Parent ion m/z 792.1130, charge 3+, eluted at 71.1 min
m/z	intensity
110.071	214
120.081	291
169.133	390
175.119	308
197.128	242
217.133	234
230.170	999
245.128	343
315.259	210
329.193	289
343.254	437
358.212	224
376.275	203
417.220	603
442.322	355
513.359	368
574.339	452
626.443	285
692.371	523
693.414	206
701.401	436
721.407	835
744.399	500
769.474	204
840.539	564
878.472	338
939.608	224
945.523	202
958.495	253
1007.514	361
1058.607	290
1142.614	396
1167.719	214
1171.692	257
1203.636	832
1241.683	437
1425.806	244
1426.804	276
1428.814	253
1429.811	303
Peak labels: 175.119 is y1 +R | 329.193 is y3 +PG | 692.371 is y6 +YSI | 878.472 is y8 +SV | 1007.514 is y9 +E | 1203.636 is y11 +PV | 1429.811 is y13 +LL | 701.401 is b4 | 945.523 is b6 +PF | 1058.607 is b7 +L | 1171.692 is b8 +L | 358.212 is internal-PFL | 120.081 is imm F | 230.170 is intact tag
ID: DLDK(+229.16)PFLLPVESVYSIPGR
Estimated confidence: 99%
Formula: C108[13C]4H177N24[15N]O31 | Calculated monoisotopic mass: 2373.3147 Da | Precursor error: +1.0 ppm | Explained intensity: 39% | Bonds covered: 9 of 18 | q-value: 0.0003 | Protein match: Elongation factor Tu, mitochondrial (Tufm, Q8BFR5) | Residues: 253-271 | Protein's organism: Mus musculus

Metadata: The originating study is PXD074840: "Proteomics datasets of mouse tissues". Sample species: Mus musculus. Sample details: strain: C57BL/6N; sex: male and female mixed in TMT set. The digestion used trypsin. Which instrument and fragmentation? Orbitrap Exploris 240 and HCD.